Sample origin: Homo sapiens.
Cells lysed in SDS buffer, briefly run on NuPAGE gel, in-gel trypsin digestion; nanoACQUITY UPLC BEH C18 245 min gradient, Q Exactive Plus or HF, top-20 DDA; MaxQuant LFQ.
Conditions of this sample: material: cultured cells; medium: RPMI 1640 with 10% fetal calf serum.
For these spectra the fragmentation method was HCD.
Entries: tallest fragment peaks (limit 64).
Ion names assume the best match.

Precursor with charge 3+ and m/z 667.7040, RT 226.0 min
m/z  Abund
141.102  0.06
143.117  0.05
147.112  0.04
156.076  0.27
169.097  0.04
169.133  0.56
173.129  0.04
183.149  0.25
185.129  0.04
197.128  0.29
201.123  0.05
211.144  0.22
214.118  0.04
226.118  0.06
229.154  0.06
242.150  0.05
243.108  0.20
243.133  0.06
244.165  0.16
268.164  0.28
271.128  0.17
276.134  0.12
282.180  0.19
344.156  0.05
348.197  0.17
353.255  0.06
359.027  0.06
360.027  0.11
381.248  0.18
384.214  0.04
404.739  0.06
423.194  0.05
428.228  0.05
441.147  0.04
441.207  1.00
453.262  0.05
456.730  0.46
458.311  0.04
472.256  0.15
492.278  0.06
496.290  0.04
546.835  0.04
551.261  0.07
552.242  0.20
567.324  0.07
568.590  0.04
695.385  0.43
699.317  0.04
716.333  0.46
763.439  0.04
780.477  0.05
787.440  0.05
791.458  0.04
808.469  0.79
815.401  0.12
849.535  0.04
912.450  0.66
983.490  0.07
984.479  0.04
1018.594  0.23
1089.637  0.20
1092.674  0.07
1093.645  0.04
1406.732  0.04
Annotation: y1 +H = 156.076, y2 +S = 243.108, y3 +T = 344.156, y4 +P = 441.207, y6 +FQ = 716.333, y7 +V = 815.401, y8 +P = 912.450, y8++ = 456.730, y9 +A = 983.490, b3 +PGL = 268.164, b4 +L = 381.248, b5 +W = 567.324, b6 +Q = 695.385, b7 +L = 808.469, b10 +PLA = 1089.637, y4-H2O = 423.194, y5-NH3 = 552.242, y5-H2O++ = 276.134, a4 = 353.255, a7 = 780.477, AP-CO internal = 141.102, AP internal = 169.097, PV-CO internal = 169.133, LP-CO internal = 183.149, LA internal = 185.129, PV internal = 197.128, LP internal = 211.144, QP internal = 226.118, QL internal = 242.150, PLA internal = 282.180, LWQ internal = 428.228, PVFQ internal = 472.256
Best candidate: PGLLWQLPLAPVFQPTSH
Posterior probability: 99%
Mods: none; Cleavages seen: 13 of 17; From protein: Folylpolyglutamate synthase, mitochondrial (FPGS, Q05932); Protein's organism: Homo sapiens; Observed mass: 2000.090 Da; Order taken from the database: P1-L3, P8-L9, F13-Q14